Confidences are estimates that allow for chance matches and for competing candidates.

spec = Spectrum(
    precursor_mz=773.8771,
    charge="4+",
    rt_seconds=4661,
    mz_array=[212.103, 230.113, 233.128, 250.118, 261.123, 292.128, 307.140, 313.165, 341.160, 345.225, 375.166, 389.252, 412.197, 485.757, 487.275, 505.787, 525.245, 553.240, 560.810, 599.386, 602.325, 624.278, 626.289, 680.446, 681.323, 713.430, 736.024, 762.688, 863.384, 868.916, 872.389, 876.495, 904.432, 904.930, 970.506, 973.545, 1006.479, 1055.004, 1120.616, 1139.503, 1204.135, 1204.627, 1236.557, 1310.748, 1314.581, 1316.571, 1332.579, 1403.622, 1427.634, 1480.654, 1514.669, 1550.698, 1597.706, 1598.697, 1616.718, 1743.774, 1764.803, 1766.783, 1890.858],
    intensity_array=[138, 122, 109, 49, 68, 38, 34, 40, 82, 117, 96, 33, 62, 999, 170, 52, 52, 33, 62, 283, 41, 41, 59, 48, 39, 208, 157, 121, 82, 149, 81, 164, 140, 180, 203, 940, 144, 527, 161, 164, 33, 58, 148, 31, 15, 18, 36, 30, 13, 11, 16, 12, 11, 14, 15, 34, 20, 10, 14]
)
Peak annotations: 389.252: y3, 599.386: y5, 713.430: y6, 876.495: y7, 973.545: y8, 487.275: y8(2+), 1120.616: y9, 560.810: y9(2+), 230.113: b2, 1743.774: b16, 872.389: b16(2+), 212.103: b2-H2O, 553.240: b5-NH3, 624.278: b6-NH3, 1480.654: b13-H2O, 863.384: b16-H2O(2+), 341.160: PGW internal, 375.166: PYN internal, 412.197: PGWA internal
Best candidate: QTPGWAWEDRPSSTGSTQFPYNPLTIR [fairly confident]
Formula: C139H202N38O43; Intensity explained: 41%; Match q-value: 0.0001; Species: Mus musculus; Observed mass: 3091.479 Da; Order not shown by the fragments: Q1-T2, P3-S16, T17-Q18, P23-L24, T25-R27

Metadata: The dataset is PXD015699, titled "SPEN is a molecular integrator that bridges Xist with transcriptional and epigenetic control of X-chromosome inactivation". The sample originates from Mus musculus. Recorded for this sample: material: nuclear extract; extract: GFP-trap immunoprecipitate. The proteins were cleaved with trypsin. Instrument: Q Exactive HF-X; fragmentation: HCD.